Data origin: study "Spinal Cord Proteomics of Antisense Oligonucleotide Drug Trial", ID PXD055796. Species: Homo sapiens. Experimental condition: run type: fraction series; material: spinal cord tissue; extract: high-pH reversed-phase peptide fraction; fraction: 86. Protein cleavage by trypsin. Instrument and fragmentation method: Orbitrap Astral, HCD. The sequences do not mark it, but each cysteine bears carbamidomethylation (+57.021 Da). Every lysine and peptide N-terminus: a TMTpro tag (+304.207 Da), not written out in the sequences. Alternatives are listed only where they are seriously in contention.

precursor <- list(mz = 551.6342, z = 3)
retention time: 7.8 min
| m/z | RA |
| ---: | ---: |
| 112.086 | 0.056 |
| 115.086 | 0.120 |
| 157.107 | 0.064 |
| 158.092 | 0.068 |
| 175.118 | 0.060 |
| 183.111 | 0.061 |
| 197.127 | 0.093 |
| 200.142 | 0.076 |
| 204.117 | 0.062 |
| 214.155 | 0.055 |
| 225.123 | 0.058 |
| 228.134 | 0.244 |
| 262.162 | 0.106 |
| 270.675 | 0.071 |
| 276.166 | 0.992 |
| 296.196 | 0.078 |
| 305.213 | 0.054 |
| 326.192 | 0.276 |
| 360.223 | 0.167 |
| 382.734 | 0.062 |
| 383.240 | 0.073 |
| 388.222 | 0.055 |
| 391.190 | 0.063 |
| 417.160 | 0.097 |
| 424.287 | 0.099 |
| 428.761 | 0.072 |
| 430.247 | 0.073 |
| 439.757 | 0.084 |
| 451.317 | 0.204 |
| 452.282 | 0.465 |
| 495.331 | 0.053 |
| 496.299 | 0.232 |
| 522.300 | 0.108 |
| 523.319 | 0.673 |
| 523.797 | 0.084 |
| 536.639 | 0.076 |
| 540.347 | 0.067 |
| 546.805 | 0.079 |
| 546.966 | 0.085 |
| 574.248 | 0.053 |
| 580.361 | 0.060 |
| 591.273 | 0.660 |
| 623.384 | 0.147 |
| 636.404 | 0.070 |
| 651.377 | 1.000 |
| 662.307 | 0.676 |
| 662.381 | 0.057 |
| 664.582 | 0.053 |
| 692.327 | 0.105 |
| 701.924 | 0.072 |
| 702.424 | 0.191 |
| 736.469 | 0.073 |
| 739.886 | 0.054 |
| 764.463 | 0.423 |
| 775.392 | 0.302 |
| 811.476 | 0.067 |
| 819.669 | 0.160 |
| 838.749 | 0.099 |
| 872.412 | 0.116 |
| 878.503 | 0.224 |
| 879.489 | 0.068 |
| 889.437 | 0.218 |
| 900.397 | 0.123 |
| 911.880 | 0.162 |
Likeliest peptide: FAQLNLAAEDTR
Confidence: high, 99%
Mods: only the fixed ones; Elemental formula: C66[13C]7H118N18[15N]2O23; Calculated mass: 1651.8854 Da; Share of listed intensity explained: 63%; Bond coverage: 10 of 11; Organism: Homo sapiens; Residues whose order the peaks leave open: A8-E9
Explained peaks: [(651.377, "b3"), (276.166, "y2"), (662.307, "y6"), (523.319, "b2"), (591.273, "y5"), (452.282, "b1"), (764.463, "b4"), (775.392, "y7"), (228.134, "int. LN"), (878.503, "b5"), (889.437, "y8"), (623.384, "a3"), (872.412, "y8-NH3"), (424.287, "a1"), (417.160, "int. AEDT"), (736.469, "a4"), (158.092, "y1-NH3"), (157.107, "y1-H2O"), (391.190, "y3"), (175.118, "y1"), (112.086, "imm(R-NH3)"), (305.213, "tag ion"), (574.248, "y5-NH3")]